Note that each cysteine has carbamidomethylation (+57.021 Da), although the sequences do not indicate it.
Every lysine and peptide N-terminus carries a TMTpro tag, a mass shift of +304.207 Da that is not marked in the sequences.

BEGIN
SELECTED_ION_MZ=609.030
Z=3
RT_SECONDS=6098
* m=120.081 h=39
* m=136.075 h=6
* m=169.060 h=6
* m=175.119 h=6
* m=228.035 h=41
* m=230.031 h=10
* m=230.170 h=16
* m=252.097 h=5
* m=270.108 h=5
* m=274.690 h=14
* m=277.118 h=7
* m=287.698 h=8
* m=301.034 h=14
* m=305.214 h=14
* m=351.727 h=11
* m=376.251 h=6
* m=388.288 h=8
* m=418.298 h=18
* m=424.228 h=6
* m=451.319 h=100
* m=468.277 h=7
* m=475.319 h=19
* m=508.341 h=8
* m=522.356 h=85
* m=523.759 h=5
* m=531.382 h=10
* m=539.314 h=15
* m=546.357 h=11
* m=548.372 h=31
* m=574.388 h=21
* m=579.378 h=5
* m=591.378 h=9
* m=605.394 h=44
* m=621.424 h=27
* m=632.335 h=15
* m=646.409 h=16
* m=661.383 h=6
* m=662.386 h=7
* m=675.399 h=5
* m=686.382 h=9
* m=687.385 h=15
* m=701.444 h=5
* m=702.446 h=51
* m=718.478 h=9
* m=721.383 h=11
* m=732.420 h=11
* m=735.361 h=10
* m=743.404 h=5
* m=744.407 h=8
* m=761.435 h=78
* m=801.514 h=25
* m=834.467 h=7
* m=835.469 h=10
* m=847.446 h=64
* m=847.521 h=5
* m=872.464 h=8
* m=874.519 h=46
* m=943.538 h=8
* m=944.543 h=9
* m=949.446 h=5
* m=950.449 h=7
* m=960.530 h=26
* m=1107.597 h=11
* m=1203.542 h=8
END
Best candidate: GALEGDLFIGPK [75%]; else GALEGDIFIGPK [25%]
Neutral mass: 1824.068 Da
Peak annotations (first sequence): F immonium 120.081; y2^2 274.690; cleaved tag 305.214; y1 451.319; b3 546.357; y2 548.372; y3 605.394; b4 675.399; y4-NH3 701.444; y4 718.478; b5 732.420; b6 847.446; b7 960.530; b8 1107.597

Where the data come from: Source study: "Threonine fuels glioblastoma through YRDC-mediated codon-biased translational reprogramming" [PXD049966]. Sample species: Homo sapiens. The sample: strain: GSC456; material: glioblastoma stem cells; health: glioblastoma; fraction: 04. The sample was digested using trypsin. MS2 spectra: HCD, acquired on Orbitrap Fusion Lumos.